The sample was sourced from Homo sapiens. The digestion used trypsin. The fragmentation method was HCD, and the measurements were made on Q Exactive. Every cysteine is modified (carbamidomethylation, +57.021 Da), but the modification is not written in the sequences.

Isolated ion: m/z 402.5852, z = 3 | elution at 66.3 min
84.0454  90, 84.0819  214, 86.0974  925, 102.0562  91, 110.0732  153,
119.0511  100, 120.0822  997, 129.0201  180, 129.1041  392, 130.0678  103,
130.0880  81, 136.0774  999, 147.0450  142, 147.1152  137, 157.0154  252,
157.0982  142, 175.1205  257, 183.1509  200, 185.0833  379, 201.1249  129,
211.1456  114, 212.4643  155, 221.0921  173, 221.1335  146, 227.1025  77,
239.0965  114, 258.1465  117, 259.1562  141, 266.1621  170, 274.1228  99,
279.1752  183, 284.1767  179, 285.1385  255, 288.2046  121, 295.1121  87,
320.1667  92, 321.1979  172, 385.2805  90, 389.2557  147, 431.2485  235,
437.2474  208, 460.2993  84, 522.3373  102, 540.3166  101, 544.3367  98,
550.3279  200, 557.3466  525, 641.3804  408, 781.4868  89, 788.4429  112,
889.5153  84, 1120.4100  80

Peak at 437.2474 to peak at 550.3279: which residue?
The gap comes to 113.0805. The residue that fits is leucine or isoleucine (L/I), residue mass 113.0841.

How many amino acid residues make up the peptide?
11 residues.

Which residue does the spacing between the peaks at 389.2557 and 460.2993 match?
Between the peaks lies a gap of 71.0436, matching alanine (A), for which the residue mass is 71.0371.

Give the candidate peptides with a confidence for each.
LPPEIVPATLR (0.99)

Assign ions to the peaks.
y1 (175.1205); y2 (288.2046); y3 (389.2557); y4 (460.2993); y5 (557.3466); y5^2 (279.1752); b2 (211.1456); b4 (437.2474); b5 (550.3279); y5-NH3 (540.3166); a2 (183.1509); imm. E-H2O (84.0454); imm. L/I (86.0974); imm. E (102.0562)

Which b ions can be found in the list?
b2, b4 and b5.

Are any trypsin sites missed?
The peptide contains none.

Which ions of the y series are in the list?
y1, y2, y3, y4 and y5.

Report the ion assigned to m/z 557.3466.
m/z 557.3466: y5, the last 5 residues (PATLR), charge 1+.